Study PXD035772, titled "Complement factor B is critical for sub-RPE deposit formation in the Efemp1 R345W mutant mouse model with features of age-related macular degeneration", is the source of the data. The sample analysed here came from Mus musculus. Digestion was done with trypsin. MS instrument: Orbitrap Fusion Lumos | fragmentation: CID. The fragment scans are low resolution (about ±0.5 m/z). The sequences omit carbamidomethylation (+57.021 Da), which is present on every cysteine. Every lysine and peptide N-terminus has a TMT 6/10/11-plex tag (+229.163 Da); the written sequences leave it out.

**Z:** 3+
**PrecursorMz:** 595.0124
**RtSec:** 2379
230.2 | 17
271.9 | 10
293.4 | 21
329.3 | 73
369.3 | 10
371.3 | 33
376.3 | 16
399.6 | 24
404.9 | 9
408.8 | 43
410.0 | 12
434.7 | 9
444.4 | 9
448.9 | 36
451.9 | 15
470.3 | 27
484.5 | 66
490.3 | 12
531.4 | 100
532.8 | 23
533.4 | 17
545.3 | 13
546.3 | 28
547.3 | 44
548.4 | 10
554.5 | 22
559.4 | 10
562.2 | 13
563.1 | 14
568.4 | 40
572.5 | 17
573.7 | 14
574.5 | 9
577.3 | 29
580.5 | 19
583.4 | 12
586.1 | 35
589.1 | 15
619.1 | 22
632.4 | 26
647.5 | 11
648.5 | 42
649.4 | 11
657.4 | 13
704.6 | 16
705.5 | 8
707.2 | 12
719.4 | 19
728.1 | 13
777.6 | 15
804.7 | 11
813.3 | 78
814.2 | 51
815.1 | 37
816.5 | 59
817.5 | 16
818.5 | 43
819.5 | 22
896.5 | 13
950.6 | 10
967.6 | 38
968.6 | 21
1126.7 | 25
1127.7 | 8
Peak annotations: {"376.3": "y1", "490.3": "y2", "547.3": "y3", "648.5": "y4", "719.4": "y5", "816.5": "y6", "408.8": "y6++", "444.4": "y7++", "1126.7": "y10", "728.1": "y13++", "329.3": "b1", "271.9": "b3++", "657.4": "b4", "896.5": "b7", "448.9": "b7++", "967.6": "b8", "484.5": "b8++", "532.8": "b9++", "568.4": "b10++", "619.1": "b11++", "647.5": "b12++", "704.6": "b13++", "559.4": "b10-H2O++", "589.1": "parent-H2O+++", "548.4": "y3 13C", "649.4": "y4 13C", "817.5": "y6 13C", "968.6": "b8 13C", "1127.7": "y10 13C"}
Putative peptide: VGRDPAAAPATGNK, probability 0.99
Modified residues: only the fixed ones; Precursor mass error: -0.0 ppm; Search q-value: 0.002; Stretches of unproven order: G2-R3, P5-A7